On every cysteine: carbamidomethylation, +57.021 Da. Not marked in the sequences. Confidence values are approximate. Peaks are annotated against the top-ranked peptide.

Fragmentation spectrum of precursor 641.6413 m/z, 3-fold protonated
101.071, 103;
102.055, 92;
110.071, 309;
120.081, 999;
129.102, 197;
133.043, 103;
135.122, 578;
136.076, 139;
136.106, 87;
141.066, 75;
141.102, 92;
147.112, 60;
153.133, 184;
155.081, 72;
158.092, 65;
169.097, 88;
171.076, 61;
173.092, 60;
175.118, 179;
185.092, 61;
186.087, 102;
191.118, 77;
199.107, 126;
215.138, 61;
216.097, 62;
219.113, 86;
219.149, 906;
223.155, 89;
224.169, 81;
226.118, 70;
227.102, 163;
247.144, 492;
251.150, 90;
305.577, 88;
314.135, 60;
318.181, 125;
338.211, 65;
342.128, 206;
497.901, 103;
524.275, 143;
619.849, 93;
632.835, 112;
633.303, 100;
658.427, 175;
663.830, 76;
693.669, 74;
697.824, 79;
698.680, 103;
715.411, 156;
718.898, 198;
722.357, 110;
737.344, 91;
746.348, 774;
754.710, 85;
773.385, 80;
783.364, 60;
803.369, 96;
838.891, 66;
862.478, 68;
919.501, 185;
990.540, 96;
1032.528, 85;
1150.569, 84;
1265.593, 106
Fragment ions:
- 153.133: y1
- 224.169: y2
- 338.211: y3
- 524.275: y5
- 715.411: y7
- 862.478: y8
- 919.501: y9
- 990.540: y10
- 1150.569: y11
- 1265.593: y12
- 633.303: y12²⁺
- 697.824: y13²⁺
- 746.348: y14²⁺
- 803.369: y15²⁺
- 838.891: y16²⁺
- 247.144: b2
- 318.181: b3
- 135.122: y1-H2O
- 136.106: y1-NH3
- 737.344: y14-H2O²⁺
- 219.149: a2
- 158.092: AN-CO internal
- 186.087: AN internal
- 191.118: FA-CO internal
- 199.107: PE-CO internal
- 219.113: FA internal
- 227.102: PE internal
- 342.128: PED internal
- 102.055: immonium E
- 120.081: immonium F
- 133.043: immonium C(cam)
Sequence: VFANPEDCAGFGK[Label:13C(6)]GENAK[Label:13C(6)]
Conf.: 0.99
Modifications: a heavy SILAC label on K13 and a heavy SILAC label on K18; Formula: C70[13C]12H123N23O28S; Precursor error: -0.5 ppm; Backbone bonds with an ion: 14 of 17; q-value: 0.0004; Protein's organism: Mus musculus; Neutral mass: 1921.902 Da; Order not shown by the fragments: V1-F2, G12-K13, G14-E15

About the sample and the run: Sampled organism(s): Mus musculus. The sample: treatment: pulsed SILAC heavy lysine diet. The proteins were cleaved with trypsin. The data were collected using HCD fragmentation.